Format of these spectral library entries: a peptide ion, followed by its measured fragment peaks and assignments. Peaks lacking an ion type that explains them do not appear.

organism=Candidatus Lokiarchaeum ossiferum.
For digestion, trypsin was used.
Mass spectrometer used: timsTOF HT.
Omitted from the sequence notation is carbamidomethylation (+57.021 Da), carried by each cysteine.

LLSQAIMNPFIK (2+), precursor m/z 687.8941
313.190 [19%] = QAI internal
375.210 [20%] = y6++
442.265 [18%] = b4
504.312 [53%] = y4
513.304 [17%] = b5
531.296 [18%] = y9++
574.812 [46%] = y10++
618.365 [29%] = y5
622.835 [28%] = y11-NH3++
678.893 [24%] = precursor-H2O++
749.397 [61%] = y6
854.447 [12%] = b8-NH3
862.488 [100%] = y7
933.529 [23%] = y8
1061.576 [14%] = y9
1148.623 [99%] = y10
Estimated confidence: 99%